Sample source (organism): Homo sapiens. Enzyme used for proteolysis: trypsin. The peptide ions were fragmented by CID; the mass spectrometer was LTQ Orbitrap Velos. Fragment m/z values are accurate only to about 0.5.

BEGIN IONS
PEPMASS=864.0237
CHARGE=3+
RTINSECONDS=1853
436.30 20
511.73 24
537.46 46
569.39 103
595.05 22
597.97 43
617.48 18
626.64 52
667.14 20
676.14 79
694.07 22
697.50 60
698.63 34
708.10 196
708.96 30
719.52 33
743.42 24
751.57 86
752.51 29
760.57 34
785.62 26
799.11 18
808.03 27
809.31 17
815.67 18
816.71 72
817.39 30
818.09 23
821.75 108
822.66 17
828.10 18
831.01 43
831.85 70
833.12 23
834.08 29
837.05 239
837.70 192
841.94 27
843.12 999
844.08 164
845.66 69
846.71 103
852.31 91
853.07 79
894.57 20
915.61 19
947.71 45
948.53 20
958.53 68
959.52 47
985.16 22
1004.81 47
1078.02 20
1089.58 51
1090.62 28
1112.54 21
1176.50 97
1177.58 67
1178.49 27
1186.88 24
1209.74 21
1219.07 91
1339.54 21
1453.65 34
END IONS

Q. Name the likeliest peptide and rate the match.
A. GPPSR[Methyl]GGHM[Oxidation]DDGGYSMNFNM[Oxidation]SSSR 0.98

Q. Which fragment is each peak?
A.
436.30,y4
569.39,b11++
597.97,b12++
697.50,y6
698.63,y6 isotope
708.10,b14++
751.57,b15++ or y20+++
760.57,b8
947.71,b18++
958.53,y8
959.52,y8 isotope
1078.02,b20++
1089.58,y9
1090.62,y9 isotope
1176.50,y10
1339.54,y11
1453.65,y13

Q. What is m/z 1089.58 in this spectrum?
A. The signal at m/z 1089.58 is annotated y9: the last 9 residues (MNFNMSSSR), charge 1+.

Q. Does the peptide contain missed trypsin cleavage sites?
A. Zero.